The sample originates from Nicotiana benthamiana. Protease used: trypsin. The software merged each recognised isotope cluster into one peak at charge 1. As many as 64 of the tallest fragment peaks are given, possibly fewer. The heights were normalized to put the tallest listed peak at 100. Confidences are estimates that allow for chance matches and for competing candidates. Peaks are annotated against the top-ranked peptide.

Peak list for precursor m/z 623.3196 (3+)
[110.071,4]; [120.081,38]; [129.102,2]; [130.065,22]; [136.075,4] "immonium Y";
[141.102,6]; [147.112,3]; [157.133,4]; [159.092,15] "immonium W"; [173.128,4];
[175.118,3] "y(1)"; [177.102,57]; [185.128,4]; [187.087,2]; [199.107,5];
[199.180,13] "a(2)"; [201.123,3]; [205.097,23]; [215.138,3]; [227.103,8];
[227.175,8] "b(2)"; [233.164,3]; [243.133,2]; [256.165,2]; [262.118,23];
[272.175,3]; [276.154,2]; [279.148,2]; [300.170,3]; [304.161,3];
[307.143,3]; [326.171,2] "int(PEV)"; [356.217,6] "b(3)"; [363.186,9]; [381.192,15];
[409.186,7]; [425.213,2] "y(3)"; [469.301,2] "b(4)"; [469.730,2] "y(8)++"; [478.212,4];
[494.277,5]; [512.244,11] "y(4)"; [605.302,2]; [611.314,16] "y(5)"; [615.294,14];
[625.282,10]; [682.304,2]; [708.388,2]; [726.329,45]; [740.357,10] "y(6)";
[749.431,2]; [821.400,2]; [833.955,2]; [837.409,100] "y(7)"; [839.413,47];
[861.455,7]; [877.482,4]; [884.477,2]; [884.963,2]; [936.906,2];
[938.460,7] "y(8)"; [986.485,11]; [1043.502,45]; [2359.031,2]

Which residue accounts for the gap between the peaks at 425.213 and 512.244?
For a gap of 87.031, the match is serine (S), with residue mass 87.032.

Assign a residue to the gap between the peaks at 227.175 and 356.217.
The gap is 129.042, which matches glutamate (E), residue mass 129.043.

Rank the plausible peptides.
#1 LLELSSTWTPEVSSYR	99%

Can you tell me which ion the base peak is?
It is y(7) at m/z 837.409: the last 7 residues (PEVSSYR), charge 1+.

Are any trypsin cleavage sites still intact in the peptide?
Missed cleavages: none.